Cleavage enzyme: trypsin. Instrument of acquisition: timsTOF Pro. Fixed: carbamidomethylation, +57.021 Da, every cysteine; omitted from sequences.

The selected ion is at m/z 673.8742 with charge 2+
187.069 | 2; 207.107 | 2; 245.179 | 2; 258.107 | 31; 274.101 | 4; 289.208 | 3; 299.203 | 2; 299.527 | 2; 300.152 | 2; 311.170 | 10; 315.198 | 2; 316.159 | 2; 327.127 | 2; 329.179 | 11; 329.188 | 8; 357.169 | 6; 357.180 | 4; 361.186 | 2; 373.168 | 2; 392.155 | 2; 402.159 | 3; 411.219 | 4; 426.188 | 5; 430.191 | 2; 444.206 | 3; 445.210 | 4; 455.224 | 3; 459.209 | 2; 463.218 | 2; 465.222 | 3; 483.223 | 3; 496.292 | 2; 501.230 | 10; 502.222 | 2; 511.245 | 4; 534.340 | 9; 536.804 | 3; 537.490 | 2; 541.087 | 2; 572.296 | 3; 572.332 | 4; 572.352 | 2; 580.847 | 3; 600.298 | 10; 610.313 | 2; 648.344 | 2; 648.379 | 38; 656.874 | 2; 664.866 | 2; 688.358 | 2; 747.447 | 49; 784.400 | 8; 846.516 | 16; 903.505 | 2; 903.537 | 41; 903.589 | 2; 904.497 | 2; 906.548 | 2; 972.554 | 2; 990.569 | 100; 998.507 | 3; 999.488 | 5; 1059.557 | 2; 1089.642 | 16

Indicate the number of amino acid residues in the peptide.
Length: 13 residues.

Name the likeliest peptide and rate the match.
ADAVSGVVNFVLR
Conf.: high
Runners-up: nothing close

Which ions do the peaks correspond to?
534.340,y4+
648.379,y5+
747.447,y6+
846.516,y7+
903.537,y8+
990.569,y9+
1089.642,y10+
580.847,y11++
187.069,b2+
258.107,b3+
357.180,b4+
444.206,b5+
501.230,b6+
600.298,b7+
1059.557,b11+
972.554,y9-H2O+
536.804,y10-NH3++
572.332,y11-NH3++
483.223,b6-H2O+
329.179,a4+
664.866,precursor-H2O++
361.186,int(VNF)
373.168,int(DAVS)

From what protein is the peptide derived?
TonB-dependent outer membrane receptor ChvT (chvT, A0A0H3CCA6), residues 165 to 177.

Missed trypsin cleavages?
No missed cleavages.

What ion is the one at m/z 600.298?
m/z 600.298 is due to b7+, that is, the first 7 residues (ADAVSGV), charge 1+.

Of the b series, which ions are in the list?
b2, b3, b4, b5, b6, b7 and b11.